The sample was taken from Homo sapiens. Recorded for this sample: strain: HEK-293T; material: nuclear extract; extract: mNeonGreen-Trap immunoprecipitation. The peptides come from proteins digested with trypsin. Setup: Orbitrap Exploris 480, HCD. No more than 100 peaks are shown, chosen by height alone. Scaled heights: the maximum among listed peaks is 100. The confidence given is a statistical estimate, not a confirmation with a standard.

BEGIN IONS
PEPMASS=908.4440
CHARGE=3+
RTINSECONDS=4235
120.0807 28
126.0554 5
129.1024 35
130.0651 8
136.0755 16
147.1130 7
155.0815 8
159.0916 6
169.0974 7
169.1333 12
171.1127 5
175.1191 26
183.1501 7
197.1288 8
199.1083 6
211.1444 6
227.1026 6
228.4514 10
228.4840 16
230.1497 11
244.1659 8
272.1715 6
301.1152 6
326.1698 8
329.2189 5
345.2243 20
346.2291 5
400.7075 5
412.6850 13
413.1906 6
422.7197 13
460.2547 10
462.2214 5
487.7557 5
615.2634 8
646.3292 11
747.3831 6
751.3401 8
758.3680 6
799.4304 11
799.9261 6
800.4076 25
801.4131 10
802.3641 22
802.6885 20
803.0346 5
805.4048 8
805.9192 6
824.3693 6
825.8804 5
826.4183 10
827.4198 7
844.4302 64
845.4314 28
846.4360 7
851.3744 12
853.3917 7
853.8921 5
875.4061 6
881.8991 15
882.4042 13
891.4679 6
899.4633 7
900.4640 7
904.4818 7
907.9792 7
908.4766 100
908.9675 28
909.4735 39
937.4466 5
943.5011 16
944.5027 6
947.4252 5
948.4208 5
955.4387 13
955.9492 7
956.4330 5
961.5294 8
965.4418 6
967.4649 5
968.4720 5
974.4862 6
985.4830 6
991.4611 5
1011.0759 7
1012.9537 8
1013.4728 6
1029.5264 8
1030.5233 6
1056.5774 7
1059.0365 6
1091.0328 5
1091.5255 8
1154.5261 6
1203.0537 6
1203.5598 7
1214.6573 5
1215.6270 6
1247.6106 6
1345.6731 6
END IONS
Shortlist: {"TKVENGEGTIPVESSDIVPTWDGIR with an aluminium ion in place of three protons (+23.958 Da); the site is not settled": "90%"}
Source protein: Double-stranded RNA-specific adenosine deaminase (ADAR, P55265); Protein positions: 1002-1026; Protein's organism: Homo sapiens
Explained peaks:
159.0916 → imm W
175.1191 → y1
230.1497 → b2
301.1152 → internal ENG
329.2189 → b3
345.2243 → y3
346.2291 → y3 iso1
422.7197 → y7^2
460.2547 → y4
646.3292 → y5
747.3831 → y6
758.3680 → b7
826.4183 → y7-18
827.4198 → y7-18 iso1
844.4302 → y7
845.4314 → y7 iso1
846.4360 → y7 iso2
881.8991 → b17-18^2
882.4042 → b17-18^2 iso1
943.5011 → y8
944.5027 → y8 iso1
974.4862 → y18-18^2
1029.5264 → b10
1030.5233 → b10 iso1
1056.5774 → y9
1345.6731 → y12